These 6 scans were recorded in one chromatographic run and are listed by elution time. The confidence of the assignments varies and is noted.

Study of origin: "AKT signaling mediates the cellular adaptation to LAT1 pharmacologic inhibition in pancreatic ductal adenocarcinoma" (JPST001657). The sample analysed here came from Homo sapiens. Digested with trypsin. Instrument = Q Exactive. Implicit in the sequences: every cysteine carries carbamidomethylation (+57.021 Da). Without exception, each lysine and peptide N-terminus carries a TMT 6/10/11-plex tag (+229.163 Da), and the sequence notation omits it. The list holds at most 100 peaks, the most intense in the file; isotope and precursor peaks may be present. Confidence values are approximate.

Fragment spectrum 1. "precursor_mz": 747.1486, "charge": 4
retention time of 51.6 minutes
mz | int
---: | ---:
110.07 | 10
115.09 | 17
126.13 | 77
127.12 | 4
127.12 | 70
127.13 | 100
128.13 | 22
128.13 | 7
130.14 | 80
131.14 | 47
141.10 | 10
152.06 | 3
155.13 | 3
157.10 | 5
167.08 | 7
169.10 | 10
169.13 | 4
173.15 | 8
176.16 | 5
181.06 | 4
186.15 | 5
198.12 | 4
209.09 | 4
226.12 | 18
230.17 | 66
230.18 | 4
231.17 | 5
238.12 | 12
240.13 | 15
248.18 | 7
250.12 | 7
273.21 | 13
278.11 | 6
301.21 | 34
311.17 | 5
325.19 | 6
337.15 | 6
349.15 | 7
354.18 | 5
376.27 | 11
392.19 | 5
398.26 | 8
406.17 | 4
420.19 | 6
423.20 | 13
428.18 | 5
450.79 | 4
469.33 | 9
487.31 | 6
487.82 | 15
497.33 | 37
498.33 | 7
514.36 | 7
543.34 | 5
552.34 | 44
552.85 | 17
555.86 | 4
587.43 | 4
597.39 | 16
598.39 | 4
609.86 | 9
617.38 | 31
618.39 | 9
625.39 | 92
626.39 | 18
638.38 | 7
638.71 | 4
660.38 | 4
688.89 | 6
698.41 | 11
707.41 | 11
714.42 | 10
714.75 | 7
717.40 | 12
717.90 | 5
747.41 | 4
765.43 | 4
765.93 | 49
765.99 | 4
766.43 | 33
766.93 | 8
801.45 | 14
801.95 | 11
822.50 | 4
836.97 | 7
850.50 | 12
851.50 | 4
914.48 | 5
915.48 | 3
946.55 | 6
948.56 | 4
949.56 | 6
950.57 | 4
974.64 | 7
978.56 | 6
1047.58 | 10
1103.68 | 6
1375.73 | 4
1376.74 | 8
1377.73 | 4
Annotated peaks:
  126.13 tag reporter
  127.12 tag reporter
  127.12 tag reporter
  127.13 tag reporter
  128.13 tag reporter
  128.13 tag reporter
  130.14 tag reporter
  131.14 tag reporter
  141.10 internal-PA-28
  169.10 internal-PA
  198.12 internal-QP-28
  226.12 internal-QP
  230.17 tag ion
  231.17 tag ion+i
  240.13 internal-PAA
  273.21 a1
  301.21 b1
  311.17 internal-PAAA
  325.19 internal-PVQ
  354.18 internal-QPQ
  376.27 y1
  398.26 b2
  428.18 internal-PGGTD
  469.33 a3
  487.31 internal-EK
  487.82 y5(2+)
  497.33 b3
  498.33 b3+i
  543.34 y6-18(2+)
  552.34 y6(2+)
  552.85 y6(2+)+i
  597.39 a4
  598.39 a4+i
  609.86 y7(2+)
  617.38 y4
  618.39 y4+i
  625.39 b4
  626.39 b4+i
  660.38 y8(2+)
  688.89 y9(2+)
  717.40 y10(2+)
  717.90 y10(2+)+i
  765.93 y11(2+)
  766.43 y11(2+)+i
  766.93 y11(2+)+2i
  801.45 y12(2+)
  801.95 y12(2+)+i
  822.50 a6
  836.97 y13(2+)
  850.50 b6
  851.50 b6+i
  950.57 a7
  974.64 y5
  978.56 b7
  1047.58 b8-98
  1103.68 y6
Rank 1: APVQPQQS(ph)PAAAPGGTDEKPSGK - almost certain, 99%
PTMs: phosphorylation on S8
Protein: 26S proteasome non-ATPase regulatory subunit 2 (PSMD2, Q13200)
Protein's organism: Homo sapiens

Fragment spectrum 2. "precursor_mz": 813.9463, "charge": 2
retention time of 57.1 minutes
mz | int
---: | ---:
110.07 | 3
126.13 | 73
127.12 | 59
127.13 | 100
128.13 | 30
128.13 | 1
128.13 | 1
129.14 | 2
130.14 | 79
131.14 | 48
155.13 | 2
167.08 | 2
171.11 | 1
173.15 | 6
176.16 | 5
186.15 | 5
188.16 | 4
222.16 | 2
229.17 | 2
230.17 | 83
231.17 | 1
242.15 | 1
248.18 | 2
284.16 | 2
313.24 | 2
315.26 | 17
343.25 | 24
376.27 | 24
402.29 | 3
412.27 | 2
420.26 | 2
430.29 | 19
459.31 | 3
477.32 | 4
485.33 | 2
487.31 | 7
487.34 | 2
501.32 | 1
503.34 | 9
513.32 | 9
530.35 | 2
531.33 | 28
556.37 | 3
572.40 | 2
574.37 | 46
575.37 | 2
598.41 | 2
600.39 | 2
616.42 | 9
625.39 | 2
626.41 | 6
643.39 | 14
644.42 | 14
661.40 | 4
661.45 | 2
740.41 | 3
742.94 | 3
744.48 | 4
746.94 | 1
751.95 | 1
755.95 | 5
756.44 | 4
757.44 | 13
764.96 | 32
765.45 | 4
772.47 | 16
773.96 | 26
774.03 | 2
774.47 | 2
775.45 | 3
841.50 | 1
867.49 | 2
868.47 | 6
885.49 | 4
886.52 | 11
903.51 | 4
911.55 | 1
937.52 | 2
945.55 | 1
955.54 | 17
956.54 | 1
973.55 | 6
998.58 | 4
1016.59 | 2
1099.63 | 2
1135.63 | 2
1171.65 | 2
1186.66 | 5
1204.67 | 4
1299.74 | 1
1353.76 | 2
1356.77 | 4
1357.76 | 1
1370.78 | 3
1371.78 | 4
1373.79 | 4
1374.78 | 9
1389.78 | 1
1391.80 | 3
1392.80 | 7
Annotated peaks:
  126.13 tag reporter
  127.12 tag reporter
  127.13 tag reporter
  128.13 tag reporter
  128.13 tag reporter
  128.13 tag reporter
  129.14 tag reporter
  130.14 tag reporter
  131.14 tag reporter
  230.17 tag ion
  231.17 tag ion+i
  242.15 internal-IQ
  315.26 a1
  343.25 b1
  376.27 y1
  402.29 a2
  412.27 b2-18
  430.29 b2
  459.31 y2-18
  477.32 y2
  503.34 a3
  513.32 b3-18
  531.33 b3
  556.37 y3-18
  574.37 y3
  575.37 y3+i
  616.42 a4
  626.41 b4-18
  643.39 y4-98
  644.42 b4
  744.48 a5
  757.44 y5-98
  764.96 prec-98(2+)
  765.45 prec-98(2+)+i
  772.47 b5
  885.49 y6-98
  886.52 b6
  955.54 b7-98
  956.54 b7-98+i
  998.58 y7-98
  1099.63 y8-98
  1186.66 y9-98
Rank 1: LSTIQNS(ph)PTK - almost certain, 99%
PTMs: phosphorylation on S7
Protein: Protein SLX4IP (SLX4IP, Q5VYV7)
Protein's organism: Homo sapiens

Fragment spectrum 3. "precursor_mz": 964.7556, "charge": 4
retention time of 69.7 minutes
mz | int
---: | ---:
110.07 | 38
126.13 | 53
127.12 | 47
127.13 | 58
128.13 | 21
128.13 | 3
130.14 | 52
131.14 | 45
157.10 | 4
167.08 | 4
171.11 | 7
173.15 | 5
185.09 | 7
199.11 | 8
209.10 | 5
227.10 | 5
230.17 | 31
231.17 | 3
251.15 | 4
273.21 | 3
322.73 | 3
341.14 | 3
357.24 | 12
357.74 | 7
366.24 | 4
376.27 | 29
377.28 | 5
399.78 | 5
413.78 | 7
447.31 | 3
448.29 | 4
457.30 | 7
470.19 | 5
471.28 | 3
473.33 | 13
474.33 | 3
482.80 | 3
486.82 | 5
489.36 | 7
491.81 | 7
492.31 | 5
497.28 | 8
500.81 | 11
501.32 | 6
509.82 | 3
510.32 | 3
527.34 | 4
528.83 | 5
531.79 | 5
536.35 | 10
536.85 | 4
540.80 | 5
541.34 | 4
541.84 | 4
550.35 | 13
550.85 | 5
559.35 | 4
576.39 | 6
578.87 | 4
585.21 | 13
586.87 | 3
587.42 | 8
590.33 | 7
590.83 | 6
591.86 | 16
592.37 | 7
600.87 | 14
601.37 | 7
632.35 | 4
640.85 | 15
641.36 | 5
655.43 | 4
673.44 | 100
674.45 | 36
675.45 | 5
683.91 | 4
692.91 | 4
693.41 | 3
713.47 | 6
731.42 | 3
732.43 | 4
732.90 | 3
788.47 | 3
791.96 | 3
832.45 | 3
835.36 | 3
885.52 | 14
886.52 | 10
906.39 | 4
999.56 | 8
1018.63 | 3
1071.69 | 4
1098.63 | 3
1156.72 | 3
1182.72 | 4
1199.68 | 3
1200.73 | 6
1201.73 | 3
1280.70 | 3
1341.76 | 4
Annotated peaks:
  110.07 Imm-H
  126.13 tag reporter
  127.12 tag reporter
  127.13 tag reporter
  128.13 tag reporter
  128.13 tag reporter
  130.14 tag reporter
  131.14 tag reporter
  157.10 internal-PS-28
  167.08 internal-PS-18
  171.11 internal-TP-28
  185.09 internal-PS
  199.11 internal-TP
  209.10 internal-HA
  227.10 internal-PE
  230.17 tag ion
  231.17 tag ion+i
  251.15 internal-LH
  322.73 b2(2+)
  341.14 internal-PEN
  357.24 b3-98(2+)
  357.74 b3-98(2+)+i
  376.27 y1
  377.28 y1+i
  413.78 b4-98(2+)
  457.30 b5-98(2+)
  470.19 internal-PENE
  489.36 y2
  497.28 b5-18(2+)
  500.81 b6-98(2+)
  501.32 b6-98(2+)+i
  540.80 b6-18(2+)
  550.35 b7-98(2+)
  550.85 b7-98(2+)+i
  576.39 y3
  585.21 internal-PENED
  587.42 b1
  590.33 b7-18(2+)
  590.83 b7-18(2+)+i
  600.87 b8-98(2+)
  601.37 b8-98(2+)+i
  640.85 b8-18(2+)
  641.36 b8-18(2+)+i
  655.43 y4-18
  673.44 y4
  674.45 y4+i
  675.45 y4+2i
  692.91 b10-98(2+)
  693.41 b10-98(2+)+i
  713.47 b3-98
  732.90 b10-18(2+)
  788.47 y5
  791.96 b12-98(2+)
  832.45 b12-17(2+)
  885.52 y6
  886.52 y6+i
  999.56 y7
  1098.63 y8
  1199.68 y9
  1200.73 b8-98
  1201.73 b8-98+i
  1280.70 b8-18
  1341.76 y11
Rank 1: KGS(ph)LSSVTPSPTPENEDLHAATVNPDPSLK - highly likely, 95%
PTMs: phosphorylation on S3
Protein: Isoform 2 of Amyloid beta precursor protein binding family B member 2 (APBB2, Q92870-2)
Protein's organism: Homo sapiens

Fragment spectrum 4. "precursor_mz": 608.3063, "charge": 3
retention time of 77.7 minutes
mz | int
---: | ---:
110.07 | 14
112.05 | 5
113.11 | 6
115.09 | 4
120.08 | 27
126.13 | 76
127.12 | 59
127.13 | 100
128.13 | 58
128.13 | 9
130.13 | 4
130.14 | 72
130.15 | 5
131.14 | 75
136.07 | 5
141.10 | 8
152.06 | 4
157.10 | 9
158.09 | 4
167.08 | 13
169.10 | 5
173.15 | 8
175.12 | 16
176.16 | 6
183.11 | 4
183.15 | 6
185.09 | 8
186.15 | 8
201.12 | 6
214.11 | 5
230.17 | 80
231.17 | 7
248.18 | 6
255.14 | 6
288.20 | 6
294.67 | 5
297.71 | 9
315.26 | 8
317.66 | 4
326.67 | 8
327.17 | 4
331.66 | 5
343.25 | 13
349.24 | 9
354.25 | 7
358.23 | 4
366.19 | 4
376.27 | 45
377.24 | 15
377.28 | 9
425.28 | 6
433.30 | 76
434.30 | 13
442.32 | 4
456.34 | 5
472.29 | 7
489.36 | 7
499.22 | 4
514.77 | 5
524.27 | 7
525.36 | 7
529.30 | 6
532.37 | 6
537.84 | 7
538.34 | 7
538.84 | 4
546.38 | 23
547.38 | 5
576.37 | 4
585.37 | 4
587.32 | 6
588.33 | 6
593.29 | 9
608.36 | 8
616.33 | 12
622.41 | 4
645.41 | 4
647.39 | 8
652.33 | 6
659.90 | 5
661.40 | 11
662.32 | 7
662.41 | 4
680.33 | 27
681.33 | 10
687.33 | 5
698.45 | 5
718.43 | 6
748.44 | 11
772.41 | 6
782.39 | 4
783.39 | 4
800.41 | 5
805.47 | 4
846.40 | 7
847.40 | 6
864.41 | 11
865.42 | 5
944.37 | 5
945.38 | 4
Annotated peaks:
  120.08 Imm-F
  126.13 tag reporter
  127.12 tag reporter
  127.13 tag reporter
  128.13 tag reporter
  128.13 tag reporter
  130.13 tag reporter
  130.14 tag reporter
  130.15 tag reporter
  131.14 tag reporter
  230.17 tag ion
  231.17 tag ion+i
  349.24 a1
  376.27 y1
  377.24 b1
  377.28 y1+i
  433.30 y2
  434.30 y2+i
  524.27 b2
  546.38 y3
  547.38 y3+i
  593.29 b3-18
  661.40 y4
  662.41 y4+i
  680.33 b4-98
  681.33 b4-98+i
  748.44 y5
  864.41 b6-98
  865.42 b6-98+i
  944.37 b6-18
  945.38 b6-18+i
Rank 1: FM(ox)SS(ph)PSLSDLGK - more likely than not, 70% or FM(ox)S(ph)SPSLSDLGK - less likely, 25%
Same sequence; the site is what is uncertain.
Protein: Proline-rich protein 5 (PRR5, P85299)
Protein's organism: Homo sapiens

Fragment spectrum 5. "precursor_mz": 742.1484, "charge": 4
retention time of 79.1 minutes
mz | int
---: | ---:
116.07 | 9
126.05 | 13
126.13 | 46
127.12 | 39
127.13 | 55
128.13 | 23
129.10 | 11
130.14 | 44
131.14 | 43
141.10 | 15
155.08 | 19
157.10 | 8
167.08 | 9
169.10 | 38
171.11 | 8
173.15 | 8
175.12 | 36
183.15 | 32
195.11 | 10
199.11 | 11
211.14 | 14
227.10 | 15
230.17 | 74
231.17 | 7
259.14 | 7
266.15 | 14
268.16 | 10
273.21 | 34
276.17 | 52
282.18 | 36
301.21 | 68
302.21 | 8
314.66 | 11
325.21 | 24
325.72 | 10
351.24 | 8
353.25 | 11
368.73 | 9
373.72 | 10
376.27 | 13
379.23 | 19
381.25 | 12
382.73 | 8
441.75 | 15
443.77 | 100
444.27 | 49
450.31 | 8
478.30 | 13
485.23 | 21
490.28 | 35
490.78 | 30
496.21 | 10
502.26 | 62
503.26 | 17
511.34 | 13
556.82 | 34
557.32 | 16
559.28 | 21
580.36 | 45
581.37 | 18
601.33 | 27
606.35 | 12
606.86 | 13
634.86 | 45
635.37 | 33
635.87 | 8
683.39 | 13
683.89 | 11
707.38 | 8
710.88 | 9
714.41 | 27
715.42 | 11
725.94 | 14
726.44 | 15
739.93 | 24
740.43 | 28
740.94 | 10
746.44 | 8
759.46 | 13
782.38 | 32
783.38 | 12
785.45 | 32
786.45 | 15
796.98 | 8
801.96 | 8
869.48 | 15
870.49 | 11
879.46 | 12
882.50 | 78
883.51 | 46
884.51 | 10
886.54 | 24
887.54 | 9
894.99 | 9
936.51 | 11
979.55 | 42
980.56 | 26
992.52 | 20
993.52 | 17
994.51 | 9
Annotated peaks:
  126.13 tag reporter
  127.12 tag reporter
  127.13 tag reporter
  128.13 tag reporter
  130.14 tag reporter
  131.14 tag reporter
  175.12 y1
  230.17 tag ion
  231.17 tag ion+i
  268.16 internal-GPL
  314.66 y6-98(2+)
  381.25 internal-GPLL
  443.77 b4(2+)
  444.27 b4(2+)+i
  556.82 b6(2+)
  557.32 b6(2+)+i
  559.28 y5
  606.35 b7(2+)
  606.86 b7(2+)+i
  634.86 b8(2+)
  635.37 b8(2+)+i
  635.87 b8(2+)+2i
  683.39 b9(2+)
  683.89 b9(2+)+i
  739.93 b10(2+)
  740.43 b10(2+)+i
  740.94 b10(2+)+2i
  782.38 y8-98
  783.38 y8-98+i
  886.54 b4
  887.54 b4+i
  992.52 y10-98
  993.52 y10-98+i
Rank 1: SKPDPEVGPLLGVQPLPGS(ph)PTADR - almost certain, 98%
PTMs: phosphorylation on S19
Protein: Zinc finger and BTB domain-containing protein 3 (ZBTB3, Q9H5J0)
Protein's organism: Homo sapiens
Likely co-fragmented peptide: APLS(ph)PSLNSRPSPISATPPALVPETR [z=4] - y2 276.17, y4 502.26, b3 511.34, y5 601.33, y6 714.41, y7 785.45, y8 882.50, y9 979.55

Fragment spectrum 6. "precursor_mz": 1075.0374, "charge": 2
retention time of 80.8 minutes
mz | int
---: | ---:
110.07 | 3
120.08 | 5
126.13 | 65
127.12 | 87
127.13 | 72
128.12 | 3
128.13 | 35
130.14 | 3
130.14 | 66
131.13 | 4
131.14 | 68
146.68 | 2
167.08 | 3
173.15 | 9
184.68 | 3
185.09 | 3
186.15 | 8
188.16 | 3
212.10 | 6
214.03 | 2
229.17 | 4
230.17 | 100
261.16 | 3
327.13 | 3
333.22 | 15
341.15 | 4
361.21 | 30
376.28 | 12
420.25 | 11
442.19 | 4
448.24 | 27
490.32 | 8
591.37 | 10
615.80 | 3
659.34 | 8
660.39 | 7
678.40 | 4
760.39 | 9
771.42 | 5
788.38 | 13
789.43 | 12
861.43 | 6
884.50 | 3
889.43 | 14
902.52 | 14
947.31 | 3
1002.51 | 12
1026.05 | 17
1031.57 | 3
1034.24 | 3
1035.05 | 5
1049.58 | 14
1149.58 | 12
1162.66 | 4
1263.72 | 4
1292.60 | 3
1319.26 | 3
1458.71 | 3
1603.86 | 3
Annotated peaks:
  120.08 Imm-F
  126.13 tag reporter
  127.12 tag reporter
  127.13 tag reporter
  128.12 tag reporter
  128.13 tag reporter
  130.14 tag reporter
  130.14 tag reporter
  131.13 tag reporter
  131.14 tag reporter
  167.08 internal-SP-18
  185.09 internal-SP
  212.10 internal-PN
  230.17 tag ion
  261.16 internal-LF
  333.22 a1
  341.15 internal-PNE
  361.21 b1
  376.28 y1
  420.25 a2
  442.19 internal-PNET
  448.24 b2
  490.32 y2
  591.37 y3
  659.34 b4
  660.39 y4-98
  760.39 a5
  788.38 b5
  789.43 y5-98
  861.43 a6
  889.43 b6
  902.52 y6-98
  1002.51 b7
  1026.05 prec-98(2+)
  1049.58 y7-98
  1149.58 b8
  1162.66 y8-98
  1263.72 y9-98
  1603.86 y12-98
Rank 1: MSPNETLFLES(ph)TNK - almost certain, 98%
PTMs: phosphorylation on S11